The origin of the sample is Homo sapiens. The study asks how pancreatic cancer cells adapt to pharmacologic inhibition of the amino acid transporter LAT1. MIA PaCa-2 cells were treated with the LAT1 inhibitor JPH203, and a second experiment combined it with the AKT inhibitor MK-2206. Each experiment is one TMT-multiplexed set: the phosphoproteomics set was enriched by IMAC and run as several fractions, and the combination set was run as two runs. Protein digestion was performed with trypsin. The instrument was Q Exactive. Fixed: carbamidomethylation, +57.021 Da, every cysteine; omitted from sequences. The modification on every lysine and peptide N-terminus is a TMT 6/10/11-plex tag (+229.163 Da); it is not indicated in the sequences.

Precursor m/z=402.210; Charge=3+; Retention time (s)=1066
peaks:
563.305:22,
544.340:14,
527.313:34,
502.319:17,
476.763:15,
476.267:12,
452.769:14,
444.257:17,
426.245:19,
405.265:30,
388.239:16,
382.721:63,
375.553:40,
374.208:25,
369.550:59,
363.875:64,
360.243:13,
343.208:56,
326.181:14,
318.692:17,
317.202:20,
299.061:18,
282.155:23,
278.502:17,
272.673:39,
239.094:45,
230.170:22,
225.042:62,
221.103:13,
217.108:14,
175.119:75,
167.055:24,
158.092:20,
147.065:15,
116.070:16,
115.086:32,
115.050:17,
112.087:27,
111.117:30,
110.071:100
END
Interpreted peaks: [(175.119, "y1 +R"), (343.208, "y3 +PA"), (317.202, "b1 +S"), (388.239, "b2 +A"), (544.340, "b3 +R"), (272.673, "b3^2"), (158.092, "y1-NH3"), (326.181, "y3-NH3"), (426.245, "y4-H3PO4"), (563.305, "y5-H3PO4"), (282.155, "y5-H3PO4^2"), (527.313, "b3-NH3"), (382.721, "b5-H3PO4^2"), (360.243, "a2"), (369.550, "parent-H3PO4^3"), (110.071, "H immonium"), (112.087, "R-NH3 immonium"), (230.170, "intact tag")]
Call: SARHT(+79.97)PAR
Match confidence: 99%
Mods: phosphorylation on T5
Chemical formula: C44[13C]4H83N17[15N]O16P
Matched intensity: 53%
Backbone bonds with an ion: 5 of 7
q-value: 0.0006
From protein: Transformer-2 protein homolog beta (TRA2B, P62995)
Protein positions: 29-36
Order not fixed by the main ion series: H4-T5, P6-A7